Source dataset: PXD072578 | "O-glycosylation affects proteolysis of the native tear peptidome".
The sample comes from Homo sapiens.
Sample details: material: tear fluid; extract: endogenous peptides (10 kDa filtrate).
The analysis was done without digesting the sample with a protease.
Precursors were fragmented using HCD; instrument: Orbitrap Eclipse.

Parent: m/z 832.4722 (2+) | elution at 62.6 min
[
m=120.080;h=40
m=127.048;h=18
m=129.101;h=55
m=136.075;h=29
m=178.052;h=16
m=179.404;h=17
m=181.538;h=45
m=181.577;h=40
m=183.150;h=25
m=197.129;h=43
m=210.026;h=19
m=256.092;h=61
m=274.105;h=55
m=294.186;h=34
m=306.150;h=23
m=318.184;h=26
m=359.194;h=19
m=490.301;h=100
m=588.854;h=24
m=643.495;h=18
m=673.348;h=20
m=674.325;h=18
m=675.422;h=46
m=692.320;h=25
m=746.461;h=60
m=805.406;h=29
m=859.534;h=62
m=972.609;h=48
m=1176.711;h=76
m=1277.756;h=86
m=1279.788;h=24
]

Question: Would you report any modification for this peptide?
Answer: No reportable modification.

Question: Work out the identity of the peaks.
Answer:
120.080: immonium F
127.048: b2-H2O
129.101: y1-H2O
197.129: internal PV
256.092: b3-H2O
274.105: b3
294.186: y2
490.301: y4
588.854: y11(2+)
674.325: b7-H2O
675.422: y6
692.320: b7
746.461: y7
805.406: b8
859.534: y8
972.609: y9
1176.711: y11
1277.756: y12

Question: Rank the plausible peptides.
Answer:
- GSEITGFLLAGKPVFK (confident)

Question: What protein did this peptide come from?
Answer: Secretoglobin family 1D member 1 (SCGB1D1, O95968), residues 28 to 43.

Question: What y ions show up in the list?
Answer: y2, y4, y6, y7, y8, y9, y11 and y12.

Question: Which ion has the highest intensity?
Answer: The ion y4 accounts for m/z 490.301: the last 4 residues (PVFK), charge 1+.